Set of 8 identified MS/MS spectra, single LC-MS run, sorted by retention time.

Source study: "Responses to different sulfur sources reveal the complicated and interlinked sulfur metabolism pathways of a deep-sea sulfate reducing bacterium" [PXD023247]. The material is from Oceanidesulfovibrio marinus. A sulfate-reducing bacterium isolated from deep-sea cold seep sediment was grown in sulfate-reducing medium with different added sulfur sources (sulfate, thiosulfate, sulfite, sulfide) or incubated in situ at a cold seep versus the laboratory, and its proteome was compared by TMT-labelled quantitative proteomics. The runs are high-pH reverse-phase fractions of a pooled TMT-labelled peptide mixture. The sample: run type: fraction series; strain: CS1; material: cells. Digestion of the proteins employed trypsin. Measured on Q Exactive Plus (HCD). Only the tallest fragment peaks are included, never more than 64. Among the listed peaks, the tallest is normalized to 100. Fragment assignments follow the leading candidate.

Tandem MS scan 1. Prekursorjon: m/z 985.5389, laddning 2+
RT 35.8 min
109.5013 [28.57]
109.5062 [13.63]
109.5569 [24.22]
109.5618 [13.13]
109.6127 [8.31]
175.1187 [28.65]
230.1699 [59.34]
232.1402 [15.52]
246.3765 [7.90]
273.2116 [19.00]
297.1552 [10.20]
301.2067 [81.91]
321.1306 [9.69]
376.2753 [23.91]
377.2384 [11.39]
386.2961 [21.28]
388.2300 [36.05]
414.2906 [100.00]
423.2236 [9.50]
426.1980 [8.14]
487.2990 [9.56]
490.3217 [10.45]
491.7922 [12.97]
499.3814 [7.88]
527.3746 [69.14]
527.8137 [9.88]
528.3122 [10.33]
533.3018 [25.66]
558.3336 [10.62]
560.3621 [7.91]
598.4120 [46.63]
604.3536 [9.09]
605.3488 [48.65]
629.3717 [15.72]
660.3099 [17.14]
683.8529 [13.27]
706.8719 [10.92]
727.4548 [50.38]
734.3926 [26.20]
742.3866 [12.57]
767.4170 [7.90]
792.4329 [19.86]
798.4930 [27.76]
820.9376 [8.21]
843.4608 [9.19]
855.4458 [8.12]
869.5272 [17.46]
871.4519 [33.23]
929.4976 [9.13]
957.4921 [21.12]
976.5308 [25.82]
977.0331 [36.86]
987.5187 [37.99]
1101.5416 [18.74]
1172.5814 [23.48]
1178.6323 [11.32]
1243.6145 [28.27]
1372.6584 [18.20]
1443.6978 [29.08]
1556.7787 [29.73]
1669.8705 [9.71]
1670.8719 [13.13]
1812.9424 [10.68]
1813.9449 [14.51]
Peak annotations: 175.1187: y(1) +R, 232.1402: y(2) +G, 388.2300: y(4) +GV, 487.2990: y(5) +V, 558.3336: y(6) +A, 629.3717: y(7) +A, 792.4329: y(8) +Y, 929.4976: y(9) +H, 1101.5416: y(11) +DG, 1172.5814: y(12) +A, 1243.6145: y(13) +A, 1372.6584: y(14) +E, 1443.6978: y(15) +A, 1556.7787: y(16) +L, 1669.8705: y(17) +I, 301.2067: b(1) +(+229.16)-A, 414.2906: b(2) +I, 527.3746: b(3) +L, 598.4120: b(4) +A, 727.4548: b(5) +E, 798.4930: b(6) +A, 869.5272: b(7) +A, 1178.6323: b(10) +DGH, 706.8719: b(12)(2+) +YA, 742.3866: b(13)(2+) +A, 273.2116: a(1), 386.2961: a(2), 499.3814: a(3), 976.5308: precursor-H2O(2+), 230.1699: whole tag, 977.0331: precursor-H2O(2+)+i, 1670.8719: y(17)+i
What it could be: {"(+229.16)-AILAEAADGHYAAVGVGR": "99%"}
Molecular formula: C84[13C]4H141N24[15N]O26; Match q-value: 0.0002; Species: Oceanidesulfovibrio marinus

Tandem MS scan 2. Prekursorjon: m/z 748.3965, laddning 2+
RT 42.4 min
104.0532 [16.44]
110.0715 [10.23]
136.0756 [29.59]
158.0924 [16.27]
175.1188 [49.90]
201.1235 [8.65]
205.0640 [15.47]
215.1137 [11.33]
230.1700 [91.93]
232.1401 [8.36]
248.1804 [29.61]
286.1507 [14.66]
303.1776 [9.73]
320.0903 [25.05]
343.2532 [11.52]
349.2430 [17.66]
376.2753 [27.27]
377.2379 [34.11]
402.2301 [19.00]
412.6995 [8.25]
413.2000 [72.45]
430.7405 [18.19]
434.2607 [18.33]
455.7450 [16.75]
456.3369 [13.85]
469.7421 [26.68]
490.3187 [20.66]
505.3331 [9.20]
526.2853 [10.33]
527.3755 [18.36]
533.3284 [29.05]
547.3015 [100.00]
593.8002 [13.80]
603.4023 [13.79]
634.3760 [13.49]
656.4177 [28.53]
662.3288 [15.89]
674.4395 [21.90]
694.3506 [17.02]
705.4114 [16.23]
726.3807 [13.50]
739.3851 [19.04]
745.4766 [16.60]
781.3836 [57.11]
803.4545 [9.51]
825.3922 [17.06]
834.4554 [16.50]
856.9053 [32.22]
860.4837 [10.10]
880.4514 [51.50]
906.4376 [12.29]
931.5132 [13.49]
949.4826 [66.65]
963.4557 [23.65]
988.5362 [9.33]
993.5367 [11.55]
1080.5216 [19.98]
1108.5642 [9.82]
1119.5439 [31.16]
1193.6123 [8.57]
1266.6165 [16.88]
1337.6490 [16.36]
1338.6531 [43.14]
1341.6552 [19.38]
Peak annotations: 175.1188: y(1) +R, 232.1401: y(2) +G, 303.1776: y(3) +A, 547.3015: y(5) +ML, 662.3288: y(6) +D, 963.4557: y(9) +TAE, 1119.5439: y(11) +GV, 377.2379: b(1) +(+229.16)-F, 434.2607: b(2) +G, 533.3284: b(3) +V, 634.3760: b(4) +T, 705.4114: b(5) +A, 834.4554: b(6) +E, 949.4826: b(7) +D, 1080.5216: b(8) +M, 1193.6123: b(9) +L, 158.0924: y(1)-NH3, 215.1137: y(2)-NH3, 286.1507: y(3)-NH3, 349.2430: a(1), 505.3331: a(3), 739.3851: precursor-H2O(2+), 104.0532: imm(M), 230.1700: whole tag
What it could be: {"(+229.16)-FGVTAEDMLAGR": "99%"}
Molecular formula: C62[13C]4H107N16[15N]O20S; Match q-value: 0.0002

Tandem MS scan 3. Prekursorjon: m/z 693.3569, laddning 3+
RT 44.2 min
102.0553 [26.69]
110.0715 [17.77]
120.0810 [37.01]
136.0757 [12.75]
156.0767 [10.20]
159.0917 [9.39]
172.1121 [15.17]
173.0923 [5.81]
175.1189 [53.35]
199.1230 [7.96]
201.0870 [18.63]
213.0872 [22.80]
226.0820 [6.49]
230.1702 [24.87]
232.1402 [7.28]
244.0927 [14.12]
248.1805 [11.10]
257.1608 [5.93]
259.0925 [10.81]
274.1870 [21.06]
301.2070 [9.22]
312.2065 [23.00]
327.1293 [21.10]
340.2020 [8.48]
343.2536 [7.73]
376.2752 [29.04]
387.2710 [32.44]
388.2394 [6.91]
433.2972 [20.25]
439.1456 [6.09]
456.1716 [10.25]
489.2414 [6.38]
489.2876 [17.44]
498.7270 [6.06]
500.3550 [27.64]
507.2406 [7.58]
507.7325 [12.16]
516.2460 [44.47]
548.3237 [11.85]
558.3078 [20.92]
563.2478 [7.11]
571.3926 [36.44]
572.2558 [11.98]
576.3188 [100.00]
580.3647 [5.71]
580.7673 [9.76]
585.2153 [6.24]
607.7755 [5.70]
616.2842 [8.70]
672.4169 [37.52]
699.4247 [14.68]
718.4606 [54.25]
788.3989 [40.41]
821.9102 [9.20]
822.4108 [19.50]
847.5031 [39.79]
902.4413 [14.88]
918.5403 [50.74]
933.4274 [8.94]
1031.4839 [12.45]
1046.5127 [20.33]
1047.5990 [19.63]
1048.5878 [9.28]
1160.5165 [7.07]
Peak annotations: 175.1189: y(1) +R, 274.1870: y(2) +V, 387.2710: y(3) +L, 500.3550: y(4) +I, 571.3926: y(5) +A, 718.4606: y(6) +F, 847.5031: y(7) +E, 918.5403: y(8) +A, 301.2070: b(1) +(+229.16)-A, 388.2394: b(2) +S, 489.2876: b(3) +T, 576.3188: b(4) +S, 788.3989: b(6) +PD, 902.4413: b(7) +N, 1031.4839: b(8) +E, 1160.5165: b(9) +E, 257.1608: y(2)-NH3, 558.3078: b(4)-H2O, 548.3237: a(4), 173.0923: int EA-CO, 201.0870: int EA, 213.0872: int PD, 226.0820: int NE-H2O, 244.0927: int NE, 259.0925: int EE, 327.1293: int PDN, 456.1716: int PDNE, 585.2153: int PDNEE, 102.0553: imm(E), 120.0810: imm(F), 230.1702: whole tag
What it could be: {"(+229.16)-ASTSPDNEEAEFAILVR": "99%"}
Molecular formula: C87[13C]4H145N22[15N]O32; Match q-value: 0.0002

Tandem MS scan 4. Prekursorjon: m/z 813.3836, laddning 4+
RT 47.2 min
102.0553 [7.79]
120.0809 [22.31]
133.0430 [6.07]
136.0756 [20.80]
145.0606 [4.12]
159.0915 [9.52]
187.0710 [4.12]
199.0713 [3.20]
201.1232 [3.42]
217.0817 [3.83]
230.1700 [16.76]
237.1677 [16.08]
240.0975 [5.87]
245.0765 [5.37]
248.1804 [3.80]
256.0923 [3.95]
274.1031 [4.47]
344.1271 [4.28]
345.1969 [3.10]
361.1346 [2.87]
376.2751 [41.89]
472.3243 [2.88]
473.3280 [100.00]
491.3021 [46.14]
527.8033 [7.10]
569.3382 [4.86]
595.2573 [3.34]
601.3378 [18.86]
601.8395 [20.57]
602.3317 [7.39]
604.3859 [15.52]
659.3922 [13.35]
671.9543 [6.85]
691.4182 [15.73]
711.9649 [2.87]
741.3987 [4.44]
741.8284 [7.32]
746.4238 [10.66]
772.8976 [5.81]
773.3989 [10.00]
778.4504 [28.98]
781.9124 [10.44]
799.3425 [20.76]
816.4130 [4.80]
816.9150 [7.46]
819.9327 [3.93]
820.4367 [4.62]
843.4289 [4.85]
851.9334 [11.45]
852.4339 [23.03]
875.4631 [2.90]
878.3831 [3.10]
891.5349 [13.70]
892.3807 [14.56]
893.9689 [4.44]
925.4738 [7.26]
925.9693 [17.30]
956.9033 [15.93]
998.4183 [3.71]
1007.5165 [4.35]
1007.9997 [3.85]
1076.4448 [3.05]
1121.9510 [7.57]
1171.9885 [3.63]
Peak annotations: 376.2751: y(1) +K(+229.16), 491.3021: y(2) +D, 604.3859: y(3) +I, 691.4182: y(4) +S, 778.4504: y(5) +S, 891.5349: y(6) +I, 345.1969: b(1) +(+229.16)-D, 741.8284: b(11)(2+), 799.3425: b(12)(2+) +D, 892.3807: b(13)(2+) +W, 956.9033: b(14)(2+) +E, 998.4183: b(15)-H2O(2+), 1121.9510: b(17)-H2O(2+), 1171.9885: b(18)-NH3(2+), 201.1232: int IS, 102.0553: imm(E), 120.0809: imm(F), 133.0430: imm(C(cam)), 136.0756: imm(Y), 159.0915: imm(W), 230.1700: whole tag
What it could be: {"(+229.16)-DIGYNHSDM(+15.99)GFDWETC(+57.02)SVISSIDK(+229.16)": "90%"}
Molecular formula: C135[13C]8H214N32[15N]2O48S2; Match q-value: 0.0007; Species: Oceanidesulfovibrio marinus

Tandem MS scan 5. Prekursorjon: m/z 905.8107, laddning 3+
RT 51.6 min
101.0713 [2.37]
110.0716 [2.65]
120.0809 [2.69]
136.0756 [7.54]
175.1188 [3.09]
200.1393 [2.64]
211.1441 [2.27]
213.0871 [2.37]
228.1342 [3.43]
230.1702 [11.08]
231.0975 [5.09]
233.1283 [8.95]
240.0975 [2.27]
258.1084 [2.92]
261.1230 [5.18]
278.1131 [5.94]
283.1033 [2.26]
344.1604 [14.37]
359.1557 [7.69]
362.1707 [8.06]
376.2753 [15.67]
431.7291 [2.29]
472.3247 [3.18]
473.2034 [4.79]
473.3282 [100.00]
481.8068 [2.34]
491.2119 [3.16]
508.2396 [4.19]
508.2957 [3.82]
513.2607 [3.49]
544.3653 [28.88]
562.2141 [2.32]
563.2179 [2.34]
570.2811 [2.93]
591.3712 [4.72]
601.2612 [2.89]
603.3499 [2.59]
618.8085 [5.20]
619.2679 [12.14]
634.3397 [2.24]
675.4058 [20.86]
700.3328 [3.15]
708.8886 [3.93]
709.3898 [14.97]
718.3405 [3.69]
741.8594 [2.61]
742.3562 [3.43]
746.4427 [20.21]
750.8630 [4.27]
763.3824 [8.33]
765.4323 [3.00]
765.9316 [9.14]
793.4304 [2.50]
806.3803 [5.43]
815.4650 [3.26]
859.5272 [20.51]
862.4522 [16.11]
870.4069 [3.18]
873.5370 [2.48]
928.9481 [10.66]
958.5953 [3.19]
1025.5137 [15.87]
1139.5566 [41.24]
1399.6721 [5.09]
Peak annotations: 376.2753: y(1) +K(+229.16), 473.3282: y(2) +P, 544.3653: y(3) +A, 675.4058: y(4) +M, 746.4427: y(5) +A, 859.5272: y(6) +I, 958.5953: y(7) +V, 634.3397: b(3) +(+229.16)-EQF, 763.3824: b(4) +E, 862.4522: b(5) +V, 1025.5137: b(6) +Y, 1139.5566: b(7) +N, 1399.6721: b(9) +PY, 200.1393: int QV-CO, 213.0871: int TE-H2O, 228.1342: int QV, 231.0975: int TE, 233.1283: int PY-CO, 240.0975: int EQ-H2O, 258.1084: int EQ, 261.1230: int PY, 278.1131: int YN, 344.1604: int PYT-H2O, 359.1557: int TEQ, 362.1707: int PYT, 491.2119: int PYTE, 619.2679: int PYTEQ, 718.3405: int PYTEQV, 101.0713: imm(Q), 120.0809: imm(F), 136.0756: imm(Y), 230.1702: whole tag
What it could be: {"(+229.16)-EQFEVYNPYTEQVIAMAPK(+229.16)": "99%"}
Molecular formula: C119[13C]8H193N25[15N]2O36S; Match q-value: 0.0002

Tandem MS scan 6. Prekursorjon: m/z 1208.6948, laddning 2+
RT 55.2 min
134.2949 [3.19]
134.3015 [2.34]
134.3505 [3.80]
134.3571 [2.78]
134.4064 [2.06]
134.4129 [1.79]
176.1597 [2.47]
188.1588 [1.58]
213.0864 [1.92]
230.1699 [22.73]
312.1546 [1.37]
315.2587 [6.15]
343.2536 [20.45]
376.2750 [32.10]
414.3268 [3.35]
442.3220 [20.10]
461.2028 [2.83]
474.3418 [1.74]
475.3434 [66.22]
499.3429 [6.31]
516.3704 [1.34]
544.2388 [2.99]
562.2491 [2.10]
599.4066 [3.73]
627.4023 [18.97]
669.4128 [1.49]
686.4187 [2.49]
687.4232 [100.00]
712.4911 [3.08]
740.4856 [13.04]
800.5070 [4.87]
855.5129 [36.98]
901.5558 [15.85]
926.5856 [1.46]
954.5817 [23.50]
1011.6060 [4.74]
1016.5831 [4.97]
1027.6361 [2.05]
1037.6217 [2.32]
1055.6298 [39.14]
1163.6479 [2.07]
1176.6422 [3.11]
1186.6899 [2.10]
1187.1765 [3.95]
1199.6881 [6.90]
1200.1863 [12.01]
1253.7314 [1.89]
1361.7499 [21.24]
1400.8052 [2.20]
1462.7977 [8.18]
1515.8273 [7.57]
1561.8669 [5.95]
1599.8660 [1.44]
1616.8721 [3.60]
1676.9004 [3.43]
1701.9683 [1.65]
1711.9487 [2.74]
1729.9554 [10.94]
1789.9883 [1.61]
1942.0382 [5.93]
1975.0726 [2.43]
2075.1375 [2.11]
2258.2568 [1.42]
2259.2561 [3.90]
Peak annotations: 376.2750: y(1) +K(+229.16), 475.3434: y(2) +V, 687.4232: y(4) +PD, 800.5070: y(5) +I, 901.5558: y(6) +T, 1016.5831: y(7) +D, 1163.6479: y(8) +F, 1361.7499: y(10) +PT, 1462.7977: y(11) +T, 1561.8669: y(12) +V, 1676.9004: y(13) +D, 1789.9883: y(14) +L, 1975.0726: y(16) +GQ, 343.2536: b(1) +(+229.16)-L, 442.3220: b(2) +V, 499.3429: b(3) +G, 627.4023: b(4) +Q, 740.4856: b(5) +L, 855.5129: b(6) +D, 954.5817: b(7) +V, 1055.6298: b(8) +T, 1253.7314: b(10) +PT, 1400.8052: b(11) +F, 1515.8273: b(12) +D, 1616.8721: b(13) +T, 1729.9554: b(14) +I, 1942.0382: b(16) +PD, 669.4128: y(4)-H2O, 1037.6217: b(8)-H2O, 1711.9487: b(14)-H2O, 315.2587: a(1), 414.3268: a(2), 599.4066: a(4), 712.4911: a(5), 926.5856: a(7), 1027.6361: a(8), 1701.9683: a(14), 1199.6881: precursor-H2O(2+), 1200.1863: precursor-NH3(2+), 213.0864: int PD, 312.1546: int PDV, 461.2028: int PTFD, 562.2491: int PTFDT, 230.1699: whole tag
What it could be: {"(+229.16)-LVGQLDVTPTFDTIPDVK(+229.16)": "99%"}
Molecular formula: C105[13C]8H184N22[15N]2O33; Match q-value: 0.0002

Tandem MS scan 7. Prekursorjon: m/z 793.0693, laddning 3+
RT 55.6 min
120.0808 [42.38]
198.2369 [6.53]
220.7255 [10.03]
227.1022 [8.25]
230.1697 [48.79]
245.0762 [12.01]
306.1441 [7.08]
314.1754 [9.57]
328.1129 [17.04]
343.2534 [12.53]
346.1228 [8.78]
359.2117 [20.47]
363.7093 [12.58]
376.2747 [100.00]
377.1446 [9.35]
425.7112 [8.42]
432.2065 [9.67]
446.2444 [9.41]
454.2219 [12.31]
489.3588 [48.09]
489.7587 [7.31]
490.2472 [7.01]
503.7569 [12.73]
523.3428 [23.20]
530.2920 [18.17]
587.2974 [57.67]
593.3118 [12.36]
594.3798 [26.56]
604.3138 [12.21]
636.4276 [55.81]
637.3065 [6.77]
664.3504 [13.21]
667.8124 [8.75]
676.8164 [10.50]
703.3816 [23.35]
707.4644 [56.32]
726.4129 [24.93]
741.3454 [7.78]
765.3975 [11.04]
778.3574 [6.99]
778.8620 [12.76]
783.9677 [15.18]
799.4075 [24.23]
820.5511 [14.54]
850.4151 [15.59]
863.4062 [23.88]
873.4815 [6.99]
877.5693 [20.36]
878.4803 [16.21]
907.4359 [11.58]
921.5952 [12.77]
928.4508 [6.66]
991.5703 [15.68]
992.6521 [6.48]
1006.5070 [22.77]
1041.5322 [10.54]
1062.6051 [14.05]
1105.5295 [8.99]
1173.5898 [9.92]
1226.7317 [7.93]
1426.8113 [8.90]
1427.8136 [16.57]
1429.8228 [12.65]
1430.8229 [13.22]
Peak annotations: 490.2472: y(4), 637.3065: y(5) +F, 863.4062: y(7) +PE, 432.2065: y(7)(2+), 1105.5295: y(9) +LE, 530.2920: b(2) +(+229.16)-WN, 726.4129: b(4) +PV, 873.4815: b(5) +F, 1173.5898: b(8) +DNA, 799.4075: y(7)-CH4SO, 928.4508: y(8)-CH4SO, 1041.5322: y(9)-CH4SO, 120.0808: imm(F), 230.1697: whole tag
What it could be: {"(+229.16)-WNPVFDNAVLEPEFPM(+15.99)AR": "90%"}
Molecular formula: C107[13C]4H162N25[15N]O30S; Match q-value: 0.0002; Species: Oceanidesulfovibrio marinus
Likely also present: (+229.16)-ESFATLLAFK(+229.16) (2+), giving 376.2747: y(1), 446.2444: b(2), 523.3428: y(2), 593.3118: b(3), 594.3798: y(3), 664.3504: b(4), 707.4644: y(4), 765.3975: b(5), 820.5511: y(5), 878.4803: b(6), 921.5952: y(6), 991.5703: b(7), 1062.6051: b(8), 1226.7317: y(9)

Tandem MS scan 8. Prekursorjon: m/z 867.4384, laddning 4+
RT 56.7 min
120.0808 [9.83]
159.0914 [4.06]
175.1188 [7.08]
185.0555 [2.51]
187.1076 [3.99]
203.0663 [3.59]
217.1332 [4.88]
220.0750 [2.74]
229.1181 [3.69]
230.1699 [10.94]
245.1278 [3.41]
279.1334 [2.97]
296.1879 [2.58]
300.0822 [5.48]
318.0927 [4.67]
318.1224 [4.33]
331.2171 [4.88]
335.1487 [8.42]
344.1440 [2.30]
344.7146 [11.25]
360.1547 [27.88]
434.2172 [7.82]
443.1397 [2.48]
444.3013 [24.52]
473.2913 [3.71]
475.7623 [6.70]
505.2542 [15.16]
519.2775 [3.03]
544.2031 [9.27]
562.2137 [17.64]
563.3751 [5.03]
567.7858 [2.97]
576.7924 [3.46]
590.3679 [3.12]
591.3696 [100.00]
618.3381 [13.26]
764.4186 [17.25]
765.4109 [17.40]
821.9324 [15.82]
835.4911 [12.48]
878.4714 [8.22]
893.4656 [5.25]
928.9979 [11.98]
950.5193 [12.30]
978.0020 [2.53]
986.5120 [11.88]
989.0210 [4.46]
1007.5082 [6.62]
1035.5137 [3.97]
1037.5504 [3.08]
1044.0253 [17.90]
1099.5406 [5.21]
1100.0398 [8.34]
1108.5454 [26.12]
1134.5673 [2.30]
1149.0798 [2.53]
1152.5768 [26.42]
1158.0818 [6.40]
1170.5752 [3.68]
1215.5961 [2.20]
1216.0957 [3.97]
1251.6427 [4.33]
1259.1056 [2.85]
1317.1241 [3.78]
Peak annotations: 175.1188: y(1) +R, 335.1487: y(2) +C(+57.02), 434.2172: y(3) +V, 505.2542: y(4) +A, 618.3381: y(5) +L, 765.4109: y(6) +F, 893.4656: y(7) +Q, 1007.5082: y(8) +N, 1170.5752: y(9) +Y, 764.4186: y(10)(2+) +K(+229.16), 821.9324: y(11)(2+) +D, 878.4714: y(12)(2+) +I, 928.9979: y(13)(2+) +T, 986.5120: y(14)(2+) +D, 1044.0253: y(15)(2+) +D, 1108.5454: y(16)(2+) +E, 1158.0818: y(17)(2+) +V, 1215.5961: y(18)(2+) +D, 1259.1056: y(19)(2+) +S, 331.2171: b(1) +(+229.16)-T, 444.3013: b(2) +I, 591.3696: b(3) +F, 835.4911: b(5) +PF, 950.5193: b(6) +D, 1037.5504: b(7) +S, 1152.5768: b(8) +D, 1251.6427: b(9) +V, 1149.0798: b(16)(2+), 318.1224: y(2)-NH3, 978.0020: y(14)-NH3(2+), 1035.5137: y(15)-NH3(2+), 1099.5406: y(16)-H2O(2+), 1100.0398: y(16)-NH3(2+), 1134.5673: b(8)-H2O, 563.3751: a(3), 185.0555: int DS-H2O, 203.0663: int DS, 217.1332: int FP-CO, 229.1181: int VE, 245.1278: int FP, 300.0822: int DSD-H2O, 318.0927: int DSD, 344.1440: int DVE, 360.1547: int PFD, 473.2913: int DK(+229.16), 562.2137: int PFDSD, 120.0808: imm(F), 230.1699: whole tag, 1216.0957: y(18)(2+)+i
What it could be: {"(+229.16)-TIFPFDSDVEDDTIDK(+229.16)YNQFLAVC(+57.02)R": "99%"}
Molecular formula: C150[13C]8H238N34[15N]2O49S; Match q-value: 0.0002; Species: Oceanidesulfovibrio marinus